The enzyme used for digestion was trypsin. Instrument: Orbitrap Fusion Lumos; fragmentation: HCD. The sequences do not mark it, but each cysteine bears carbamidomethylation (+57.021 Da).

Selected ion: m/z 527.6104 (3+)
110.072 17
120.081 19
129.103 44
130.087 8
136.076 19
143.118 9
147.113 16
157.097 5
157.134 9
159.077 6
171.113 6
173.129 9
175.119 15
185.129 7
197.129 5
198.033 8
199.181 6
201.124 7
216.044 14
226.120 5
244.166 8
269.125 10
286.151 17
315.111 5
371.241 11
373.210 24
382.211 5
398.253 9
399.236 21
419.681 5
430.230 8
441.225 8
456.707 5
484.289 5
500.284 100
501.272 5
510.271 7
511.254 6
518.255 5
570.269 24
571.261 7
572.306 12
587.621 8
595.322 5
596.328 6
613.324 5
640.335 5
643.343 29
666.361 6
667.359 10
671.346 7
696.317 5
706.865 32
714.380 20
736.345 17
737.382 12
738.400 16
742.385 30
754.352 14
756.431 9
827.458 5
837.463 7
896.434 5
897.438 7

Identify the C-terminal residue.
The residue is lysine (K).

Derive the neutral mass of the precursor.
Evaluating 3 × (m/z − 1.00728) gives 1579.809 Da.

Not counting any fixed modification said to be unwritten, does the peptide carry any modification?
None to report.

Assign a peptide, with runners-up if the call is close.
{"HGFVEPSLAAAQPEK": "very high, 99%"}

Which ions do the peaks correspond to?
147.11 y1 | 373.21 y3 | 501.27 y4 | 572.31 y5 | 643.34 y6 | 714.38 y7 | 827.46 y8 | 441.23 b4 | 570.27 b5 | 754.35 b7 | 129.10 y1-H2O | 130.09 y1-NH3 | 736.35 b7-H2O | 110.07 immonium H | 120.08 immonium F

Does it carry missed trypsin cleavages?
Missed sites: 0.

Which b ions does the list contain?
b4, b5 and b7.

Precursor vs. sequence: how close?
The computed m/z is 527.6071; the error is therefore +6.3 ppm.